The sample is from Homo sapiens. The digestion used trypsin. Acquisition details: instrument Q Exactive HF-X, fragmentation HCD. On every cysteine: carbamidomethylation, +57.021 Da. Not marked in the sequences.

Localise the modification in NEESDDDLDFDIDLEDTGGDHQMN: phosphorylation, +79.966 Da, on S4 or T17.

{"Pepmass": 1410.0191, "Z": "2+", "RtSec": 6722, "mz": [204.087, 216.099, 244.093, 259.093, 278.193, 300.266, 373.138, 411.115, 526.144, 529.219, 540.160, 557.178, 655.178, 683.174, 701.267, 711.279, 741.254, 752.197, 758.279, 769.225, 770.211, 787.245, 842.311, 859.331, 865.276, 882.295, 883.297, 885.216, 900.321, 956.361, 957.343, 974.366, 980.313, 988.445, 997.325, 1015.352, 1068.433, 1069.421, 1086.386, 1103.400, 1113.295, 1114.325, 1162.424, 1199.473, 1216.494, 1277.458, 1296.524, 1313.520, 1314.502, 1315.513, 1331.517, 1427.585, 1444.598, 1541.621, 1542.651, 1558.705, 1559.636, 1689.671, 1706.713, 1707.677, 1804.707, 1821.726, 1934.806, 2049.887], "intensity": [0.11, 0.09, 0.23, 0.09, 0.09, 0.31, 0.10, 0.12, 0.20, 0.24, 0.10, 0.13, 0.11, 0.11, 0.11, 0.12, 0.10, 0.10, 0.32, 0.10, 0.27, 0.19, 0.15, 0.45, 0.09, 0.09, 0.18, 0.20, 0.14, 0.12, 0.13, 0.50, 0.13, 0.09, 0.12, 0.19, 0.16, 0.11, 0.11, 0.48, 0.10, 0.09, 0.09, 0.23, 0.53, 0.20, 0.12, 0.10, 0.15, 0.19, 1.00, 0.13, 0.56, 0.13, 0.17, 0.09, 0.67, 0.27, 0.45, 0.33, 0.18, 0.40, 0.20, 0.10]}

The location is S4: NEES[Phospho]DDDLDFDIDLEDTGGDHQMN. The ion evidence from y12 at 1331.517, y13 at 1444.598 and y14 at 1559.636 matches a modified S4 and not a modification on T17.

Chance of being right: 99%
Ion assignments: 529.219: y4 | 701.267: y6 | 758.279: y7 | 859.331: y8 | 974.366: y9 | 1103.400: y10 | 1216.494: y11 | 1331.517: y12 | 1444.598: y13 | 1559.636: y14 | 1706.713: y15 | 1821.726: y16 | 1934.806: y17 | 244.093: b2 | 373.138: b3 | 885.216: b7 | 741.254: y7-NH3 | 842.311: y8-NH3 | 956.361: y9-H2O | 957.343: y9-NH3 | 1086.386: y10-NH3 | 1199.473: y11-NH3 | 1313.520: y12-H2O | 1314.502: y12-NH3 | 1427.585: y13-NH3 | 1541.621: y14-H2O | 1689.671: y15-NH3 | 1804.707: y16-NH3 | 557.178: b5-H3PO4 | 787.245: b7-H3PO4 | 900.321: b8-H3PO4 | 1015.352: b9-H3PO4 | 1162.424: b10-H3PO4 | 1277.458: b11-H3PO4 | 216.099: a2 | 259.093: internal-EE | 1315.513: y12-NH3 13C